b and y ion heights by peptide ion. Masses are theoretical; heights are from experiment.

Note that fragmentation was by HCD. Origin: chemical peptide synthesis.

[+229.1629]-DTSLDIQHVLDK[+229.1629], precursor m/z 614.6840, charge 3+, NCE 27
376.276 170 y1
420.761 420 y5^2
484.790 40 y6^2
491.303 270 y2
533.277 10 b3
541.332 200 y7^2
570.298 989 b8^2
598.845 10 y8^2
604.387 999 y3
619.833 939 b9^2
646.361 40 b4
676.375 170 b10^2
703.455 340 y4
733.888 110 b11^2
749.427 10 y11^2
761.388 310 b5
840.514 120 y5
874.472 100 b6
1002.531 250 b7

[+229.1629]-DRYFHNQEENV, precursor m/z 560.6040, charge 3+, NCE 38
118.086 180 y1
232.129 180 y2
251.153 50 b2^2
345.197 120 b1
406.219 90 b4^2
474.748 779 b5^2
501.298 40 b2
531.770 899 b6^2
595.799 949 b7^2
660.320 999 b8^2
724.841 699 b9^2
781.863 440 b10^2
811.430 70 b4
948.489 70 b5
1062.532 50 b6

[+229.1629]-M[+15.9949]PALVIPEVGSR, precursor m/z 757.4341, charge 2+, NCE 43
175.119 420 y1
262.151 50 y2
319.172 90 y3
377.206 290 b1
418.241 539 y4
545.295 40 b3
644.336 549 y6
658.380 150 b4
757.420 340 y7
856.489 150 y8
870.532 40 b6
969.573 140 y9
1040.610 110 y10
1137.663 999 y11

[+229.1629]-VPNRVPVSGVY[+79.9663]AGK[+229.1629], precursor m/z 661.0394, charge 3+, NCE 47
329.239 999 b1
348.721 410 b4^2
376.276 180 y1
398.256 20 b5^2
426.291 10 b2
433.297 300 y2
446.782 40 b6^2
496.316 30 b7^2
504.334 230 y3
539.832 20 b8^2
540.334 70 b3
568.343 50 b9^2
617.877 30 b10^2
696.435 40 b4
747.364 80 y4
846.432 10 y5
903.454 30 y6
990.486 30 y7
1135.678 20 b9
1186.607 20 y9

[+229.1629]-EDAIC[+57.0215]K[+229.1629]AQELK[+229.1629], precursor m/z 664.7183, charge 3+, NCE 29
359.213 210 b1
376.276 330 y1
474.240 729 b2
489.360 380 y2
545.277 130 b3
587.882 120 y6^2
588.328 410 b6^2
618.402 230 y3
623.847 450 b7^2
658.361 230 b4
667.897 380 y7^2
687.876 360 b8^2
724.439 140 y8^2
746.461 200 y4
752.398 460 b9^2
759.958 999 y9^2
808.940 210 b10^2
817.498 370 y5

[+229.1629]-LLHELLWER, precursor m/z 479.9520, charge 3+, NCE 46
175.119 370 y1
297.202 150 b3^2
304.162 70 y2
343.254 969 b1
361.724 70 b4^2
456.338 999 b2
490.241 130 y3
593.397 110 b3
603.325 130 y4
716.409 80 y5
722.440 30 b4
845.452 40 y6

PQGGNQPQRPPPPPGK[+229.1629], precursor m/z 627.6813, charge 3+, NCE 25
226.119 280 b2
283.140 40 b3
314.205 40 y4^2
340.162 30 b4
362.731 90 y5^2
411.258 70 y6^2
454.204 40 b5
459.784 509 y7^2
482.241 170 b9^2
530.350 130 y3
530.768 80 b10^2
537.835 40 y8^2
579.294 200 b11^2
582.263 140 b6
627.821 999 b12^2
650.390 619 y10^2
676.347 90 b13^2
714.420 70 y11^2
724.456 140 y5
771.441 40 y12^2
799.952 70 y13^2
807.374 50 b8
821.508 40 y6
828.463 869 y14^2
892.492 130 y15^2
918.561 90 y7
963.476 190 b9

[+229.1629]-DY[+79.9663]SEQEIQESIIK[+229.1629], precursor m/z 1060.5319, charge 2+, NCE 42
345.197 659 b1
376.276 999 y1
489.360 509 y2
588.227 200 b2
602.444 120 y3
675.259 190 b3
689.476 240 y4
804.301 330 b4
818.518 100 y5
932.360 290 b5
946.577 80 y6
1059.661 50 y7
1061.403 440 b6
1174.487 140 b7
1302.545 40 b8
1431.588 30 b9

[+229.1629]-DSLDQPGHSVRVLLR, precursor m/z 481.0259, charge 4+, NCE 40
175.119 999 y1
288.203 125 y2
327.210 62 y8^3
328.732 16 y5^2
345.197 390 b1
378.266 16 y6^2
378.568 31 y10^3
401.287 62 y3
421.782 219 y7^2
432.229 937 b2
490.312 203 y8^2
500.355 94 y4
518.822 500 y9^2
526.302 16 y14^3
545.313 484 b3
567.349 780 y10^2
631.378 62 y11^2
660.340 890 b4
688.891 31 y12^2
788.399 78 b5

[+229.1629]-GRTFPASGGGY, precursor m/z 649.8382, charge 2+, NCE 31
182.081 633 y1
239.103 511 y2
287.192 55 b1
296.124 178 y3
353.146 111 y4
394.734 166 b5^2
430.253 355 b6^2
440.178 222 y5
443.293 111 b2
473.769 344 b7^2
502.280 444 b8^2
511.215 33 y6
530.790 633 b9^2
544.340 78 b3
559.301 999 b10^2
608.267 733 y7
691.409 389 b4
755.336 244 y8
859.499 266 b6
946.531 200 b7
1003.552 211 b8
1012.485 33 y10
1060.574 244 b9
1117.595 189 b10

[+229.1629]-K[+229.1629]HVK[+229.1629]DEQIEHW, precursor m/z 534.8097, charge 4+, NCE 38
205.097 220 y1
294.218 110 b1^2
342.156 310 y2
362.747 90 b2^2
394.276 40 b4^3
412.281 50 b3^2
432.618 490 b5^3
471.199 40 y3
475.632 300 b6^3
518.319 979 b7^3
556.013 480 b8^3
587.428 40 b1
599.028 999 b9^3
644.714 90 b10^3
648.424 90 b5^2
712.945 40 b6^2
776.974 150 b7^2
833.516 50 b8^2
898.038 140 b9^2

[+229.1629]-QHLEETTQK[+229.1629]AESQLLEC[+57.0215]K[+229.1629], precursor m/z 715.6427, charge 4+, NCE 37
248.147 91 b2^2
268.657 91 y2^2
304.690 73 b3^2
358.229 164 b1
369.211 436 b4^2
376.276 581 y1
389.720 36 y4^2
433.732 490 b5^2
484.256 254 b6^2
495.288 400 b2
518.628 291 b9^3
534.780 54 b7^2
536.306 999 y2
542.307 145 b10^3
555.320 218 y10^3
585.321 236 b11^3
598.809 73 b8^2
614.332 127 b12^3
657.018 54 b13^3
665.349 981 y3
694.713 200 b14^3
737.414 109 b4
777.438 254 b9^2
778.433 545 y4
812.957 109 b10^2
866.457 109 b5
877.478 200 b11^2
891.517 109 y5
920.994 164 b12^2
967.505 54 b6
985.023 291 b13^2
1041.565 127 b14^2

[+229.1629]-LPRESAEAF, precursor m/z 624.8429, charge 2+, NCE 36
166.086 549 y1
237.123 220 y2
343.254 559 b1
363.229 90 b4^2
406.745 100 b5^2
440.307 20 b2
442.264 100 b6^2
506.785 999 b7^2
524.235 50 y5
542.303 220 b8^2
596.408 10 b3
653.278 70 y6
725.451 10 b4
809.379 20 y7
812.483 30 b5
883.520 60 b6
906.432 669 y8
1012.562 180 b7
1083.600 30 b8